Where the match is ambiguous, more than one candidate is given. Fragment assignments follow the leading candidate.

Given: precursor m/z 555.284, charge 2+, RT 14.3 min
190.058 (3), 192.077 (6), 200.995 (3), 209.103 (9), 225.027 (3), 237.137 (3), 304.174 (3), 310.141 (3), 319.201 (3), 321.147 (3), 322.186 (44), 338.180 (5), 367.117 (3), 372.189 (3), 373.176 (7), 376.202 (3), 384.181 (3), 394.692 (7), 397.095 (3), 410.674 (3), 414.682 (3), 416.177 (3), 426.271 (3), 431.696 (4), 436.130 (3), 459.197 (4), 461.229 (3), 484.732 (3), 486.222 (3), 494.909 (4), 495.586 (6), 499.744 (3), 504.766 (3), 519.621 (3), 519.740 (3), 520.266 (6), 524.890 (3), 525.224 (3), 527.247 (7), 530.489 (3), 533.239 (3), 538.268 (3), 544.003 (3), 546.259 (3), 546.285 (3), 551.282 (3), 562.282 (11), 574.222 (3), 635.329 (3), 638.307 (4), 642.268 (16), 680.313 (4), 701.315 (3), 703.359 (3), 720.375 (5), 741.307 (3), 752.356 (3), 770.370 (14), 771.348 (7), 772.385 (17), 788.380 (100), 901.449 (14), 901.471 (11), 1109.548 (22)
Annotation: 209.10 [b2] | 304.17 [b3-H2O] | 322.19 [b3] | 372.19 [y3-H2O] | 373.18 [y3-NH3] | 394.69 [y7²⁺] | 416.18 [TAQD internal] | 461.23 [y4] | 527.25 [PETAQ internal] | 546.29 [parent-H2O²⁺] | 562.28 [y5] | 642.27 [PETAQD internal] | 720.38 [b7] | 770.37 [y7-H2O] | 771.35 [y7-NH3] | 788.38 [y7] | 901.47 [y8]
ID: AHIPETAQDK
Probability: 99%
Modifications: none
Formula: C47H76N14O17
Calculated monoisotopic mass: 1108.5513 Da
Matched intensity: 56%
Source protein: histidine kinase (CCNA_03272, A0A0H3CB79)
Position in protein: 460-469
Observed mass: 1108.553 Da
Order not shown by the fragments: A1-H2, P4-E5, Q8-K10

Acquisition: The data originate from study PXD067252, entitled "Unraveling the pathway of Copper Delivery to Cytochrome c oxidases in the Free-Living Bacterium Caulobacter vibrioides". Source organism: Caulobacter vibrioides NA1000. The sample: strain: NA1000; material: whole cells. The peptides result from digestion with trypsin. Instrument | timsTOF Pro.